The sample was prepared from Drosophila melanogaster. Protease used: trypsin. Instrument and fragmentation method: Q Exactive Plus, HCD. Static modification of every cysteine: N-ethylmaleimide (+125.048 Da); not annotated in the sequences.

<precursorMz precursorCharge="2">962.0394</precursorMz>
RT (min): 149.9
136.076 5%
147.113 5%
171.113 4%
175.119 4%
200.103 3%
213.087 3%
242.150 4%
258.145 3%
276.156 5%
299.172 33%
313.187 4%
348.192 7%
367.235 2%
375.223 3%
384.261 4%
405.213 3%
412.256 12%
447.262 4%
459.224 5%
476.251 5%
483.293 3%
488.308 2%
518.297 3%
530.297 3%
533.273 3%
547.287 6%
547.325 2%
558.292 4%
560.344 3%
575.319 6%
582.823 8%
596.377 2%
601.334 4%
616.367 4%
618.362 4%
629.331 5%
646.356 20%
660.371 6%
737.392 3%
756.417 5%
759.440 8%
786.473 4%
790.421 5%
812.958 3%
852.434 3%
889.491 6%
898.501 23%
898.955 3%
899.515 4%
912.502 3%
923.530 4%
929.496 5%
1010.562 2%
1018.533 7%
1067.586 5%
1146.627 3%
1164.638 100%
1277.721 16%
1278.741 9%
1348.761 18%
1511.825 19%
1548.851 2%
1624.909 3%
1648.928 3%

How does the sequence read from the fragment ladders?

The precursor appears at m/z 962.0394 with charge 2+; its neutral mass is 1922.064 Da.

y series, read from the C-terminus, starting from water plus a proton (19.018):
y1 147.113: +128.095 = K
y2 276.156: +129.043 = E
y3 375.223: +99.067 = V
y4 488.308: +113.085 = L/I
y5 616.367: +128.059 = Q
y7 786.473: +170.106 = a gap, perhaps A + V, or G + L/I
y8 923.530: +137.057 = H
y9 1010.562: +87.032 = S
y10 1067.586: +57.024 = G
y11 1164.638: +97.052 = P
y12 1277.721: +113.083 = L/I
y13 1348.761: +71.040 = A
y14 1511.825: +163.064 = Y
y15 1624.909: +113.084 = L/I
Going from the last y ion to the whole peptide (MH+): 298.16 = unidentified residues

b series read N-terminus first; origin at a proton (1.007):
b2 171.113: +170.106 = a gap, perhaps A + V, or G + L/I
b3 299.172: +128.059 = Q
b4 412.256: +113.084 = L/I
b5 575.319: +163.063 = Y
b6 646.356: +71.037 = A
b7 759.440: +113.084 = L/I
b? 1548.851: +789.411 = unidentified residues
Last b ion to MH+ minus water: 356.21 = unidentified residues

From these steps alone: [gap 170.106]QLYALPGSH[gap 170.106]QLVEK. I and L are not distinguished.

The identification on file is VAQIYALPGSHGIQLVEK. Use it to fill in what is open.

170.106: VA, 170.106 by calculation
170.106: GI, 170.106 by calculation
Peptide mass: 1922.063 Da (calculated).

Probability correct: 99%
Peak identities: imm Y at 136.076, y1 at 147.113, b2 at 171.113, internal AQ at 200.103, internal QI at 242.150, y2-H2O at 258.145, y2 at 276.156, b3 at 299.172, internal AQI at 313.187, internal IYA at 348.192, y3 at 375.223, a4 at 384.261, internal QIY at 405.213, b4 at 412.256, internal AQIY at 476.251, y4 at 488.308, a5 at 547.325, b5-NH3 at 558.292, b5 at 575.319, y11^2+ at 582.823, y5 at 616.367, a6 at 618.362, b6-NH3 at 629.331, b6 at 646.356, y14^2+ at 756.417, b7 at 759.440, y7 at 786.473, y15^2+ at 812.958, y17^2+ at 912.502, y8 at 923.530, y9 at 1010.562, y10 at 1067.586, y11-H2O at 1146.627, y11 at 1164.638, y12 at 1277.721, y13 at 1348.761, y14 at 1511.825, b15 at 1548.851, y15 at 1624.909